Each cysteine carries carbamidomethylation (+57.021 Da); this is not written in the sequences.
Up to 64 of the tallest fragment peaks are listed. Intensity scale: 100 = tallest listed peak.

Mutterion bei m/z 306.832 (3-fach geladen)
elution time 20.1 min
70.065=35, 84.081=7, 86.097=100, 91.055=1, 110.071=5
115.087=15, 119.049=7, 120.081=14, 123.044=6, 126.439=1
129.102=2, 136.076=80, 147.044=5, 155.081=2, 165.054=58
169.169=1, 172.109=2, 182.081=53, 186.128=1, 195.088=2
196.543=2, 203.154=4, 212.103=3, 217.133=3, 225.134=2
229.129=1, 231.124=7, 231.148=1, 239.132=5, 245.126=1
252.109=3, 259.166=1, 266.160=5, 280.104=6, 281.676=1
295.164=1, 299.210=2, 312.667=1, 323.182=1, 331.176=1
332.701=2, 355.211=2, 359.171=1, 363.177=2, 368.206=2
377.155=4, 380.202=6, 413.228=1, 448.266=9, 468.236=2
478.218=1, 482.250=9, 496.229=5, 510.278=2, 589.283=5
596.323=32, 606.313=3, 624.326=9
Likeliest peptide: KHGGPFLY
Probability correct: 0.98
Modified residues: none
Molecular formula: C45H63N11O10
Monoisotopic mass: 917.4759 Da
Matched intensity: 63%
Bonds covered: 6 of 7
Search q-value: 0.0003
Source protein: Uncharacterized protein (SMACR_05977, A0A8S8ZUR8)
Taxon: Sordaria macrospora
Residues whose order the peaks leave open: K1-H2
Marked peaks: 70.065 = P immonium, 84.081 = K-NH3 immonium, 86.097 = L/I immonium, 110.071 = H immonium, 120.081 = F immonium, 136.076 = Y immonium, 155.081 = int GP, 182.081 = y1, 195.088 = int HG, 212.103 = int GGP, 217.133 = int PF-CO, 239.132 = b5^2+, 245.126 = int PF, 252.109 = int HGG, 266.160 = b2, 295.164 = y2, 312.667 = b6^2+, 323.182 = b3, 359.171 = int GGPF, 363.177 = b4-NH3, 380.202 = b4, 606.313 = b6-H2O, 624.326 = b6

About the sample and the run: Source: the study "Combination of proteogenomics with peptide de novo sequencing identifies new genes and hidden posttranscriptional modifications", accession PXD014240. The specimen is from Sordaria macrospora. Experimental condition: strain: R19027 (wild type); genotype: wild type; genome: PRJNA391581; material: mycelium; time: 7 days; medium: BMM liquid medium; method: trypsin digestion, pH 8. Proteins were proteolysed with trypsin.